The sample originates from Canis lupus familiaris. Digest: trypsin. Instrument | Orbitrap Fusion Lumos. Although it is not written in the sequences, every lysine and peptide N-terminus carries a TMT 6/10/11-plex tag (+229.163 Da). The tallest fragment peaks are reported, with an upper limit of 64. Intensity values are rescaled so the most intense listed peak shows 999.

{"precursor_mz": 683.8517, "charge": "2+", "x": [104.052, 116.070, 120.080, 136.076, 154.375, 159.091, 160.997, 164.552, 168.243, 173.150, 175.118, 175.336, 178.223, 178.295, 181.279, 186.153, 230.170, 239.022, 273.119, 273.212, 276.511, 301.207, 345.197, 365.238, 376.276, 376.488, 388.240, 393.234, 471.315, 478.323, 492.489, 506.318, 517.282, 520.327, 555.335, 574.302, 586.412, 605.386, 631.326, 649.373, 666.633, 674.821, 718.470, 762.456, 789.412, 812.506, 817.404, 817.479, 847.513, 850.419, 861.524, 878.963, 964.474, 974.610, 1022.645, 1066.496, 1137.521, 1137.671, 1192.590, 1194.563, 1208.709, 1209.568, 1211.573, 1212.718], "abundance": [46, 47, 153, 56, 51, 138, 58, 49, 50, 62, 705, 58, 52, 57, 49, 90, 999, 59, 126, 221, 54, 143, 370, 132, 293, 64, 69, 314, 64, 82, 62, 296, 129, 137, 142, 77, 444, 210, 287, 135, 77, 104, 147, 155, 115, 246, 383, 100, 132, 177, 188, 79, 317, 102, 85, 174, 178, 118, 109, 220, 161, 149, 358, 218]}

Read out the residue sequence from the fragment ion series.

Precursor (2+) at m/z 683.8517: neutral mass 1365.689 Da.

The y series is read from the C-terminus and starts from water plus a proton (19.018):
y1 175.118: +156.100 = R
y(n) 850.419: +675.301 = a stretch of undetermined residues
y(n) 1066.496: +216.077 = a gap consistent with C + L/I, or D + T, or E + S
Delta (MH+ - last y): 300.20 = A with the terminal +229.16

The b-ion series, read from the N-terminus, with a start of 1.007 (one proton):
b1 301.207: +300.200 = A with the terminal +229.16
b2 388.240: +87.033 = S
b3 517.282: +129.042 = E
b4 574.302: +57.020 = G
b5 631.326: +57.024 = G
b6 817.404: +186.078 = W
b7 964.474: +147.070 = F
b9 1192.590: +228.116 = a gap consistent with D + L/I, or E + V
Delta (MH+ - H2O - last b): 156.10 = R

Partial sequence: ASEGGWF{228.116}R.

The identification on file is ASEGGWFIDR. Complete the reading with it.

- ID: calculated 228.111, observed 228.116
Its calculated mass is 1365.688 Da, and the precursor gives 1365.689.

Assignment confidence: 0.99
Fragment ions: F immonium 120.080, W immonium 159.091, y1 175.118, intact tag 230.170, y2-NH3 273.119, a1 273.212, b1 301.207, b2 388.240, b3 517.282, b4 574.302, b5 631.326, a6 789.412, b6 817.404, y7 850.419, b7 964.474, y9 1066.496, b9 1192.590